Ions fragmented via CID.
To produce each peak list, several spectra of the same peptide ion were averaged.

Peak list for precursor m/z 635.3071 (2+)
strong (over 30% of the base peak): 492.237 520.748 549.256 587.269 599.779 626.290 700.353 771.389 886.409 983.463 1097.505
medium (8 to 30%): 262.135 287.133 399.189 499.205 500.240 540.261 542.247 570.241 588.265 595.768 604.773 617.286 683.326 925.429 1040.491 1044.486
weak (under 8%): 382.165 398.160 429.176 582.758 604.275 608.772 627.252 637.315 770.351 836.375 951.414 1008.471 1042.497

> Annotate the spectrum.
262.135 (y2 +DK); 399.189 (y3 +H); 500.240 (y4 +T); 587.269 (y5 +S); 700.353 (y6 +L); 771.389 (y7 +A); 886.409 (y8 +D); 983.463 (y9 +P); 492.237 (y9^2); 1040.491 (y10 +G); 520.748 (y10^2); 1097.505 (y11 +G); 549.256 (y11^2); 599.779 (y12^2 +T); 287.133 (b4); 499.205 (b6 +PD); 570.241 (b7 +A); 683.326 (b8 +L); 770.351 (b9 +S); 1008.471 (b11 +TH); 382.165 (y3-NH3); 542.247 (a7); 626.290 (p-H2O^2); 588.265 (y5+i)

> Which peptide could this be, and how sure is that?
ATGGPDALSTHDK
Conf.: 0.99

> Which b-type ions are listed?
b4, b6, b7, b8, b9 and b11.

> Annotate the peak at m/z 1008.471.
The peak at m/z 1008.471 comes from b11, that is, the first 11 residues (ATGGPDALSTH), charge 1+.

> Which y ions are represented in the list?
y2, y3, y4, y5, y6, y7, y8, y9, y10, y11 and y12.